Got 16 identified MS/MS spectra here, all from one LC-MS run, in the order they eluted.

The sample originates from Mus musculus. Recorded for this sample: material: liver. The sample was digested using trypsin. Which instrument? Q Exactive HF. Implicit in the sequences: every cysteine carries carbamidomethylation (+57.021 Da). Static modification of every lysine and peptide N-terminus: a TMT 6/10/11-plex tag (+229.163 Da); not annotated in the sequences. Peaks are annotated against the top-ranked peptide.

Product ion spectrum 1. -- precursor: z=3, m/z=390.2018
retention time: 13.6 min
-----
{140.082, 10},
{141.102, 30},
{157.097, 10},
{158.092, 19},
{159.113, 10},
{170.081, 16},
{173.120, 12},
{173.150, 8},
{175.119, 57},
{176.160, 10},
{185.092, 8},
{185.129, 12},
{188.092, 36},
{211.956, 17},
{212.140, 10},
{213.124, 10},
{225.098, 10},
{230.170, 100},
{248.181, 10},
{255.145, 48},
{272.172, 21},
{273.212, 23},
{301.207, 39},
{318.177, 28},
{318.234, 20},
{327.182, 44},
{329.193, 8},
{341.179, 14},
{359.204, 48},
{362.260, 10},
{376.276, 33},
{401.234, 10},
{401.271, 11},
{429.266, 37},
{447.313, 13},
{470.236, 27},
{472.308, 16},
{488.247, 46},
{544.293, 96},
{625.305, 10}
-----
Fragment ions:
y1 175.119
y2 272.172
y3 359.204
y4 488.247
y5 625.305
b1 301.207
b2 429.266
b3 544.293
b4^2+ 341.179
y1-NH3 158.092
y2-NH3 255.145
y4-H2O 470.236
a1 273.212
a2 401.271
internal SP-CO 157.097
internal SP 185.092
cleaved tag 230.170
Plausible peptides:
1. AQDHESPR 0.99
Bonds covered: 7 of 7; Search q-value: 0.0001; Order taken from the database: none

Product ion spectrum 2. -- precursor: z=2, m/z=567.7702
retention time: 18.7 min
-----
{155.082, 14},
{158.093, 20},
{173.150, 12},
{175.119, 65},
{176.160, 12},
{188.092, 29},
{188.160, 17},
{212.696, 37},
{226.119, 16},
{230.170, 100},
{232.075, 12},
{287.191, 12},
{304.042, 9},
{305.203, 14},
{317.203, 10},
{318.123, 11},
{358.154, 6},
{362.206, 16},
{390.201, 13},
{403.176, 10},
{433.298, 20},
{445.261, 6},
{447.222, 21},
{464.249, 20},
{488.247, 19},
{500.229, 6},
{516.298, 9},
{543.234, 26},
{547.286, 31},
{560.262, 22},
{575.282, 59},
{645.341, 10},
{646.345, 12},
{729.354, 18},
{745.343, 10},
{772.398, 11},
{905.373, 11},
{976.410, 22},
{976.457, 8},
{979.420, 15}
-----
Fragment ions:
y1 175.119
y5 560.262
y7 745.343
b1 390.201
b2 447.222
b3 575.282
b5 729.354
y1-NH3 158.093
y2-NH3 318.123
y5-NH3 543.234
a1 362.206
a3 547.286
internal PGA 226.119
cleaved tag 230.170
Plausible peptides:
1. CGQPGACR 0.95
Bonds covered: 5 of 7; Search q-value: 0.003; Protein: Solute carrier organic anion transporter family member 1A1 (Slco1a1, Q9QXZ6); Protein positions: 583-590; Protein's organism: Mus musculus; Order taken from the database: P4-G5, A6-C7

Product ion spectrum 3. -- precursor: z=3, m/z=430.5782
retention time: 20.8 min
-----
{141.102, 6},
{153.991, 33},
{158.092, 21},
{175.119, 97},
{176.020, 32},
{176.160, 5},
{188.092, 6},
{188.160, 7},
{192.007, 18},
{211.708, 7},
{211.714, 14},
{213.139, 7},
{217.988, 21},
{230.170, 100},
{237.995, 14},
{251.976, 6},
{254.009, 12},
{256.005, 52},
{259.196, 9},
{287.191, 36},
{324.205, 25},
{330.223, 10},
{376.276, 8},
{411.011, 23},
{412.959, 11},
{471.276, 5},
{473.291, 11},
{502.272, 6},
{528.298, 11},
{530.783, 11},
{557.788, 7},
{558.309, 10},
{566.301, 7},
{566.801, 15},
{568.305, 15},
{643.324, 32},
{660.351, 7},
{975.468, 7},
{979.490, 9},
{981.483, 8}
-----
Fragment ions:
y1 175.119
y3^2+ 324.205
y7^2+ 502.272
b1 287.191
b3 471.276
b4 528.298
b5 643.324
b7^2+ 558.309
y1-NH3 158.092
a1 259.196
cleaved tag 230.170
Plausible peptides:
1. GPSGDKDR 0.99
Bonds covered: 5 of 7; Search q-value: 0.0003; Protein: Cystathionine beta-synthase (Cbs, Q91WT9); Protein positions: 31-38; Protein's organism: Mus musculus; Order taken from the database: P2-S3, K6-D7

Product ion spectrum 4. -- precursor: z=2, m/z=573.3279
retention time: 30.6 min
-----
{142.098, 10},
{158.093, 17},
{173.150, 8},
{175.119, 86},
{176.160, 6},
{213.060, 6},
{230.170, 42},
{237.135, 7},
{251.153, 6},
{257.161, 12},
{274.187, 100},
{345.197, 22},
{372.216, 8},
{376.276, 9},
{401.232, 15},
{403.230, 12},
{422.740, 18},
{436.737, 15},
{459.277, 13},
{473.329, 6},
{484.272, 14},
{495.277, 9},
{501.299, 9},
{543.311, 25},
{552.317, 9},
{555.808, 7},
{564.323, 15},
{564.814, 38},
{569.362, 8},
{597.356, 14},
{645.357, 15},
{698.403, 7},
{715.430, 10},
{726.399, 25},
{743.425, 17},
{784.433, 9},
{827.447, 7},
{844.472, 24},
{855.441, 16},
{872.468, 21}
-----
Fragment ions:
y1 175.119
y2 274.187
y3 403.230
y5 645.357
y6^2+ 401.232
b1 345.197
b2 501.299
b4 743.425
b4^2+ 372.216
b5 872.468
b5^2+ 436.737
y1-NH3 158.093
y2-NH3 257.161
y6-NH3 784.433
b2-NH3 484.272
b3-NH3 597.356
b4-NH3 726.399
b5-NH3 855.441
a4 715.430
a5 844.472
prec-H2O^2+ 564.323
prec-NH3^2+ 564.814
cleaved tag 230.170
Plausible peptides:
1. DRLEEVR 0.99
Bonds covered: 5 of 6; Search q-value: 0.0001; Protein: Apolipoprotein E (Apoe, P08226); Protein positions: 237-243; Protein's organism: Mus musculus; Order taken from the database: L3-E4

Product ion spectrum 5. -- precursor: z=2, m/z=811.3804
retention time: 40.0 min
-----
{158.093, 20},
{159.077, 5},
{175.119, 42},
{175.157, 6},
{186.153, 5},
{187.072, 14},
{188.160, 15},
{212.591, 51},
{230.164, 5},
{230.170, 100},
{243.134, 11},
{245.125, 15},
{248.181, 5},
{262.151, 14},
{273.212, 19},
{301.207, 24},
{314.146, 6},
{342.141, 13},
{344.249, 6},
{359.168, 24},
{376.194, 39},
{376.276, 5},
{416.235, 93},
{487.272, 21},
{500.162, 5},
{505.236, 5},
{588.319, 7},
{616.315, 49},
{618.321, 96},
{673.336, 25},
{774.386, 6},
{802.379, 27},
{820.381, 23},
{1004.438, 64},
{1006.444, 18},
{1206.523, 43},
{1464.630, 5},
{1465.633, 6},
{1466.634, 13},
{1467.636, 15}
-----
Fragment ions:
y1 175.119
y2 262.151
y3 376.194
y4 505.236
y5 618.321
y7 820.381
y9 1006.444
y11 1206.523
b1 301.207
b2 416.235
b3 487.272
b4 616.315
b5 673.336
b6 802.379
b8 1004.438
y1-NH3 158.093
y2-NH3 245.125
y3-NH3 359.168
a1 273.212
a4 588.319
a6 774.386
internal DA-CO 159.077
internal DA 187.072
internal LE 243.134
cleaved tag 230.170
Plausible peptides:
1. ADAEGESDLENSR 0.99
Bonds covered: 11 of 12; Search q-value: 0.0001; Protein: Talin-1 (Tln1, P26039); Protein positions: 842-854; Protein's organism: Mus musculus; Order taken from the database: S7-D8

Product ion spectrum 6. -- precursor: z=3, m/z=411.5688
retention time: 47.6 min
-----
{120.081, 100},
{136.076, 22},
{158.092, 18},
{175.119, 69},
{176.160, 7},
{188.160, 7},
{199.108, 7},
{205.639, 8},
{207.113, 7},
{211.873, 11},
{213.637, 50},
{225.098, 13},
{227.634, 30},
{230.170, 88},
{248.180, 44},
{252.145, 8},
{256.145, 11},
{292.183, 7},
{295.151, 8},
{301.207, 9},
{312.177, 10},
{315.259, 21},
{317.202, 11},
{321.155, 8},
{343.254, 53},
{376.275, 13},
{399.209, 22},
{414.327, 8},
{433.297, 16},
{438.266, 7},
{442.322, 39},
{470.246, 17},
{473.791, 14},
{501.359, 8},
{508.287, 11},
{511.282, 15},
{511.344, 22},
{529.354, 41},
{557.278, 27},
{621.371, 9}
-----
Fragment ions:
y1 175.119
y2 312.177
y3 399.209
y4 470.246
y5 557.278
b1 343.254
b2 442.322
b3 529.354
y1-NH3 158.092
y2-NH3 295.151
b3-H2O 511.344
a1 315.259
a2 414.327
a3 501.359
internal SH 225.098
imm(F) 120.081
cleaved tag 230.170
Plausible peptides:
1. LVSFSASHR 0.99
Bonds covered: 8 of 8; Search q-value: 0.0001; Protein: 6-pyruvoyl tetrahydrobiopterin synthase (Pts, Q9R1Z7); Protein positions: 16-24; Protein's organism: Mus musculus; Order taken from the database: none

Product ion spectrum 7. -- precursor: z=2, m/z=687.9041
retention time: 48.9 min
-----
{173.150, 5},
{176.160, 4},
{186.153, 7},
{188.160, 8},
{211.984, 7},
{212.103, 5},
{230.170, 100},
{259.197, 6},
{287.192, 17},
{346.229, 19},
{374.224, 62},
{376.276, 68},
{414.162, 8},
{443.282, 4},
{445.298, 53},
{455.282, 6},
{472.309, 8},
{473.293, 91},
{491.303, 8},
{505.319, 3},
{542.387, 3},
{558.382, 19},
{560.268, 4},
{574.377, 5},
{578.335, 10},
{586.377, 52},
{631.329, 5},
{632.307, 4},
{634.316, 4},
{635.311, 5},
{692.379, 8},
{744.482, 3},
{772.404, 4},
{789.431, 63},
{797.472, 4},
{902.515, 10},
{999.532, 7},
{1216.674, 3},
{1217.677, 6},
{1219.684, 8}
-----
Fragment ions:
y1 376.276
y2 491.303
y3 578.335
y4 692.379
y5 789.431
y6 902.515
b1 287.192
b2 374.224
b3 473.293
b4 586.377
b6 797.472
b8 999.532
y5-NH3 772.404
b3-H2O 455.282
a1 259.197
a2 346.229
a3 445.298
a4 558.382
internal PN 212.103
internal PNSD 414.162
cleaved tag 230.170
Plausible peptides:
1. GSVLPNSDK 0.99
Bonds covered: 8 of 8; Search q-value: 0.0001; Protein: Sterol carrier protein 2 (Scp2, P32020); Protein positions: 483-491; Protein's organism: Mus musculus; Order taken from the database: none

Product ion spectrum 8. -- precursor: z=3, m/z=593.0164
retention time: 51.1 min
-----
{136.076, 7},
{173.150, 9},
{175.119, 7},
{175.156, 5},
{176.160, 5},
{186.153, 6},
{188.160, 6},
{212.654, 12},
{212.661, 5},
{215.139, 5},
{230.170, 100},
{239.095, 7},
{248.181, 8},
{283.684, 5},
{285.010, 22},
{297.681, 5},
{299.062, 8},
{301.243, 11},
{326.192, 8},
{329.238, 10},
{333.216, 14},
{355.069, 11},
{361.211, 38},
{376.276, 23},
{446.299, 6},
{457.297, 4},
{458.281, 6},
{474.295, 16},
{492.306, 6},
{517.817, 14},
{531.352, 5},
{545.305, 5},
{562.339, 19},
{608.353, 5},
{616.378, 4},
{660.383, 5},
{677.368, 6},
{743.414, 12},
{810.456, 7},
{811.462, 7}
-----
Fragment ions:
y1 376.276
y3 562.339
y4 677.368
y5^2+ 517.817
y8^2+ 660.383
b1 329.238
b2 458.281
b5 743.414
b7^2+ 608.353
a1 301.243
cleaved tag 230.170
Plausible peptides:
1. VEGLDKDGEK 0.99
Bonds covered: 6 of 9; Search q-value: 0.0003; Protein: Alpha-2-macroglobulin receptor-associated protein (Lrpap1, P55302); Protein positions: 101-110; Protein's organism: Mus musculus; Order taken from the database: G3-D5, G8-E9

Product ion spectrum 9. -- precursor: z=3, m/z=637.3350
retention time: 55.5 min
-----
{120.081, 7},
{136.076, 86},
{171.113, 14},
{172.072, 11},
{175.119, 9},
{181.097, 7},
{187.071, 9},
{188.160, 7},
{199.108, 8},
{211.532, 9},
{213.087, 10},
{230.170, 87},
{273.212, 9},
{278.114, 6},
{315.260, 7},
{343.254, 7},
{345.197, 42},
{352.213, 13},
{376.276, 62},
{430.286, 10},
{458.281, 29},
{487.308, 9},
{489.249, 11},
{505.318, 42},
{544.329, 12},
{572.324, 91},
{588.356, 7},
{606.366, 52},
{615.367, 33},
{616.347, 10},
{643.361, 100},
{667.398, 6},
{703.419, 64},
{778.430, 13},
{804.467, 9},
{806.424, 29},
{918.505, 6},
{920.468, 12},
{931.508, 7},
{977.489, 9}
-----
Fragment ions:
y1 376.276
y2 505.318
y3 606.366
y4 703.419
y4^2+ 352.213
y5 804.467
b1 345.197
b2 458.281
b3 572.324
b4 643.361
b5 806.424
b6 920.468
b7 977.489
y2-H2O 487.308
y3-H2O 588.356
a2 430.286
a3 544.329
a4 615.367
a5 778.430
internal TP-CO 171.113
internal NG 172.072
internal TP-H2O 181.097
internal GE 187.071
internal TP 199.108
internal YN 278.114
imm(Y) 136.076
cleaved tag 230.170
Plausible peptides:
1. DINAYNGETPTEK 0.99
Bonds covered: 12 of 12; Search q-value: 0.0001; Protein: Peroxiredoxin-6 (Prdx6, O08709); Protein positions: 85-97; Protein's organism: Mus musculus; Order taken from the database: none

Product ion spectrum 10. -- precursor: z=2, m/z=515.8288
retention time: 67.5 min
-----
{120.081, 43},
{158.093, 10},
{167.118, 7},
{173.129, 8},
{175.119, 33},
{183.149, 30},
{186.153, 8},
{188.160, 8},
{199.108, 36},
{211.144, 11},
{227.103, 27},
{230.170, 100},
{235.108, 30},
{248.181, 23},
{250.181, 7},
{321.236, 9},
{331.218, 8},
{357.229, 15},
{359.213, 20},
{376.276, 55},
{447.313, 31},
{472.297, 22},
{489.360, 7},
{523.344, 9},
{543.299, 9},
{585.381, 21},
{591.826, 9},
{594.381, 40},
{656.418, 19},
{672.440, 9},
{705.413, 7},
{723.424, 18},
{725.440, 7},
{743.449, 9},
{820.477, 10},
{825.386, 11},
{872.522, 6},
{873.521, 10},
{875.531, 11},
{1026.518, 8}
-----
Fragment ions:
y1 175.119
y6 672.440
b1 359.213
b2 472.297
b3 585.381
b4 656.418
b5 743.449
y1-NH3 158.093
b5-H2O 725.440
a1 331.218
cleaved tag 230.170
Plausible peptides:
1. ELLASLR 0.98
Bonds covered: 6 of 6; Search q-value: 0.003; Order taken from the database: none

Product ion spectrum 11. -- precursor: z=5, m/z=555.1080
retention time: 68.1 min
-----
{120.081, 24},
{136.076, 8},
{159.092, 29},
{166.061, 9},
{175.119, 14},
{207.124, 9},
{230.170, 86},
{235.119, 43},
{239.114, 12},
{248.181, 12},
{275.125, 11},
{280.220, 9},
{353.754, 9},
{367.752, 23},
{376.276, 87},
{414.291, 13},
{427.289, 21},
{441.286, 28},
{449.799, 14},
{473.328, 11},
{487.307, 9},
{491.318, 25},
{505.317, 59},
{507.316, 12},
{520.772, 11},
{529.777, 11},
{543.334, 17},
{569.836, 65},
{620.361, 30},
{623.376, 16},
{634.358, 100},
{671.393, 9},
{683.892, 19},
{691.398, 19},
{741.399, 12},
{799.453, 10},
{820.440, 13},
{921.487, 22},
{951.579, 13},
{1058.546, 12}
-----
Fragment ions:
y1 376.276
y2 505.317
y3 691.398
y4 820.440
y5 921.487
y6 1058.546
y6^2+ 529.777
b2^2+ 367.752
b3^2+ 441.286
b5^2+ 569.836
b6^2+ 634.358
b7^2+ 683.892
y2-H2O 487.307
y6-H2O^2+ 520.772
internal PH-CO 207.124
internal PH 235.119
internal HT 239.114
internal HH 275.125
imm(F) 120.081
imm(W) 159.092
cleaved tag 230.170
Plausible peptides:
1. KFFQEEVIPHHTEWEK 0.99
Bonds covered: 11 of 15; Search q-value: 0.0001; Protein: Long-chain specific acyl-CoA dehydrogenase, mitochondrial (Acadl, P51174); Protein positions: 66-81; Protein's organism: Mus musculus; Order taken from the database: K1-F2, Q4-E5, I8-H10

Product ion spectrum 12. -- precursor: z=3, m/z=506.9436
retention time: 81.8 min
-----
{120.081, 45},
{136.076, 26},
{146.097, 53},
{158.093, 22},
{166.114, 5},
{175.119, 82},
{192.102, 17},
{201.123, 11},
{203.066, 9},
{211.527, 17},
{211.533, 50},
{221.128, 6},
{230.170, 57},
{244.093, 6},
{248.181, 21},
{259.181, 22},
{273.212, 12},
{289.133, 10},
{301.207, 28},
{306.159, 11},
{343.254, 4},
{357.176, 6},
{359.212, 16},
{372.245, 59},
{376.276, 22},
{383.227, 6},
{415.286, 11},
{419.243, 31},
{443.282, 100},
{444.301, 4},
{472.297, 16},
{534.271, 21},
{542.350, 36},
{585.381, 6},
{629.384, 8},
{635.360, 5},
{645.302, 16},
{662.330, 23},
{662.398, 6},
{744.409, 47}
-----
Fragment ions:
y1 175.119
y2 306.159
y3 419.243
y4 534.271
y5 662.330
b1 301.207
b2 372.245
b3 443.282
b4 542.350
b5 629.384
b6 744.409
y1-NH3 158.093
y2-NH3 289.133
y5-NH3 645.302
a1 273.212
a3 415.286
internal SD 203.066
internal QD 244.093
internal DIQ 357.176
cleaved tag 230.170
Plausible peptides:
1. AAAVSDIQDLMR 0.99
Bonds covered: 11 of 11; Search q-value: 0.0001; Protein: 26S proteasome non-ATPase regulatory subunit 9 (Psmd9, Q9CR00); Protein positions: 17-28; Protein's organism: Mus musculus; Order taken from the database: none

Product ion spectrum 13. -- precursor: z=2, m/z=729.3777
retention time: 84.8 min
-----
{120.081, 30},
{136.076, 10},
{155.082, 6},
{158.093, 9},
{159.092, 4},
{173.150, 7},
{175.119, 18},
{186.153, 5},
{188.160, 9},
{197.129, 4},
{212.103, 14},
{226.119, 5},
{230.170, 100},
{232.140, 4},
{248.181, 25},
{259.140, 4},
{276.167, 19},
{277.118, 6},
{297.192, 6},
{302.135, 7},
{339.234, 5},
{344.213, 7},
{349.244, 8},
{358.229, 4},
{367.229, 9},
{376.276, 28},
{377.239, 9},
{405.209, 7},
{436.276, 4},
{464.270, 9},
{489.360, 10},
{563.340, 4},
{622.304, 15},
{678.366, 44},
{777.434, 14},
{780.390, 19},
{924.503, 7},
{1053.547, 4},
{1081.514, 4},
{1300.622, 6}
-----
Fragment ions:
y1 175.119
y2 276.167
y3 405.209
y6 780.390
y9 1081.514
b1 377.239
b2 464.270
b3 563.340
b4 678.366
b5 777.434
b6 924.503
b7 1053.547
y1-NH3 158.093
y2-NH3 259.140
a1 349.244
a2 436.276
internal FE 277.118
internal SVD 302.135
imm(F) 120.081
cleaved tag 230.170
Plausible peptides:
1. FSVDVFEETR 0.99
Bonds covered: 9 of 9; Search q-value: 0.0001; Protein: Homogentisate 1,2-dioxygenase (Hgd, O09173); Protein positions: 188-197; Protein's organism: Mus musculus; Order taken from the database: none

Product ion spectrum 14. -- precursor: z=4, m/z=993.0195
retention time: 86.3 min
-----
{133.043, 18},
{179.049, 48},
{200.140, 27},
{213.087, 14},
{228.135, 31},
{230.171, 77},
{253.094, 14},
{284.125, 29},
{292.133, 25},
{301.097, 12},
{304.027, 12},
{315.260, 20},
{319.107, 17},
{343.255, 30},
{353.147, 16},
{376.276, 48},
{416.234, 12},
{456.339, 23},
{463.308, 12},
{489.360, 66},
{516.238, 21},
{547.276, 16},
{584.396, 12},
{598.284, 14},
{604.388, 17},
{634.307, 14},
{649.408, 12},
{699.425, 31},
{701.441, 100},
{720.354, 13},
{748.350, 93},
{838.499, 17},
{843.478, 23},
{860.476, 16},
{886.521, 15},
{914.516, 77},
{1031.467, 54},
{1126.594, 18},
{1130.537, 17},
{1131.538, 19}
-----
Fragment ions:
y1 376.276
y2 489.360
y3 604.388
y4 701.441
y5 838.499
b1 343.255
b2 456.339
b3 584.396
b4 699.425
b6 843.478
b7 914.516
b9 1126.594
a1 315.260
a7 886.521
internal LN-CO 200.140
internal PD 213.087
internal LN 228.135
internal HD 253.094
internal APD 284.125
internal PDGTLN 598.284
imm(C(cam)) 133.043
cleaved tag 230.171
Plausible peptides:
1. LLQDSGAPDGTLNIIHGQHDAVNFICDHPDIK 0.90
Bonds covered: 12 of 31; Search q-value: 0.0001; Protein: Methylmalonate-semialdehyde/malonate-semialdehyde dehydrogenase [acylating], mitochondrial (Aldh6a1, Q9EQ20); Protein positions: 224-255; Protein's organism: Mus musculus; Order taken from the database: S5-G6, P8-D9, G10-D27

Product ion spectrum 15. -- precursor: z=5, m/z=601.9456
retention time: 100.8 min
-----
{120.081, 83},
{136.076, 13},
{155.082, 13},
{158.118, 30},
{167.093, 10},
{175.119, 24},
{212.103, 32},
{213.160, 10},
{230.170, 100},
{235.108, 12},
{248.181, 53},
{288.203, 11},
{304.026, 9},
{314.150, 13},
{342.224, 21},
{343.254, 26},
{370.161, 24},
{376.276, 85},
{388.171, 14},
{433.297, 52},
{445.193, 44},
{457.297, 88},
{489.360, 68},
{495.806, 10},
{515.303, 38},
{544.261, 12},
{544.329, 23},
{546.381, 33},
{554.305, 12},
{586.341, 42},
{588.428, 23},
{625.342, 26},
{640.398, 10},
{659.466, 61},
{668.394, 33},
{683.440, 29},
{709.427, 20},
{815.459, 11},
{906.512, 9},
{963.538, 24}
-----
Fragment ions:
y1 175.119
y2 288.203
y4 554.305
y5 625.342
y8 906.512
y9 963.538
b1 343.254
b2 457.297
b4 668.394
b5 815.459
a4 640.398
internal GKE 544.329
imm(F) 120.081
cleaved tag 230.170
Plausible peptides:
1. LNPNFLVDFGKEPLGPALAHELR 0.90
Bonds covered: 10 of 22; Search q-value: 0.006; Order taken from the database: P3-N4, L6-L14, P16-L18, H20-E21

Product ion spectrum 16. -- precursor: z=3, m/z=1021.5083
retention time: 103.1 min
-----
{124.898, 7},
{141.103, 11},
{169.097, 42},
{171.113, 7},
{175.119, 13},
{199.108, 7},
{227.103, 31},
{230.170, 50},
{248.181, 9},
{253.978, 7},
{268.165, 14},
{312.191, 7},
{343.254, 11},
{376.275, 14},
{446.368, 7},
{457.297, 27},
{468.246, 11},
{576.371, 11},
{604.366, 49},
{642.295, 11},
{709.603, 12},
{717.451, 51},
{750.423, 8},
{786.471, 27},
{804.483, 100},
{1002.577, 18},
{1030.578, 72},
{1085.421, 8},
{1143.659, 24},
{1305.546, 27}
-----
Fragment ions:
y1 175.119
y6 642.295
y12 1305.546
b1 343.254
b2 457.297
b3 604.366
b4 717.451
b5 804.483
b7 1030.578
b8 1143.659
b5-H2O 786.471
a3 576.371
a7 1002.577
internal PA-CO 141.103
internal PA 169.097
internal AV 171.113
internal PE-CO 199.108
internal PE 227.103
internal PAV 268.165
internal PAVAE 468.246
cleaved tag 230.170
Plausible peptides:
1. LNFLSPELPAVAEFSTNETMGHSADR 0.90
Bonds covered: 10 of 25; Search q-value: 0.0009; Protein: Trifunctional enzyme subunit beta, mitochondrial (Hadhb, Q99JY0); Protein positions: 205-230; Protein's organism: Mus musculus; Order taken from the database: P6-E7, P9-F14, S15-M20, G21-D25